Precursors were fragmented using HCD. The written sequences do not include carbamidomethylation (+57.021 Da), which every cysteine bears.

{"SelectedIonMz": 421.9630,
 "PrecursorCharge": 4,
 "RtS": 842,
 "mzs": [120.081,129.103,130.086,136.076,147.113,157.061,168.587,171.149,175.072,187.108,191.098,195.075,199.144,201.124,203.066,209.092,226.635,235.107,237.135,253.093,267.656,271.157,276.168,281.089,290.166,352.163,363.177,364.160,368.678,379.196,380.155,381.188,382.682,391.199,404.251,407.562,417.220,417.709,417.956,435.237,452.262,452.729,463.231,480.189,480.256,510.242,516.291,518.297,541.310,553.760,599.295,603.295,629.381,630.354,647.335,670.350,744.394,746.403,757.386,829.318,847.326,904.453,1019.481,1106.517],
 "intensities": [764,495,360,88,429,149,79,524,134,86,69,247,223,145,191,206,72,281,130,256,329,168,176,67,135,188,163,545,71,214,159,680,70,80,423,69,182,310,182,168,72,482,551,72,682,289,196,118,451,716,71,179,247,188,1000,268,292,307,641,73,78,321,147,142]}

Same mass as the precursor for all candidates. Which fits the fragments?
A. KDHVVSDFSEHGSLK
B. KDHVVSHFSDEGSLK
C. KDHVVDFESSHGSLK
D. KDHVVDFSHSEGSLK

Which one? A, KDHVVSDFSEHGSLK.

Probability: 0.99
Matched peaks: y1 (147.113), y4 (404.251), y5 (541.310), y5 2+ (271.157), y6 (670.350), y7 (757.386), y7 2+ (379.196), y8 (904.453), y8 2+ (452.729), y9 (1019.481), y9 2+ (510.242), y10 (1106.517), y10 2+ (553.760), y11 2+ (603.295), b3 (381.188), b3 2+ (191.098), b4 (480.256), b5 2+ (290.166), b7 2+ (391.199), y1-H2O (129.103), y1-NH3 (130.086), b3-H2O (363.177), b3-NH3 (364.160), b4-NH3 (463.231), b7-NH3 2+ (382.682), a4 (452.262), precursor-NH3 4+ (417.709), internal-VV-CO (171.149), internal-SD-CO (175.072), internal-VS (187.108), internal-VV (199.144), internal-SL (201.124), internal-SD (203.066), internal-FS (235.107), internal-HV (237.135), internal-DH (253.093), internal-DHV (352.163), imm(F) (120.081), precursor-NH3 4+ isotope (417.956)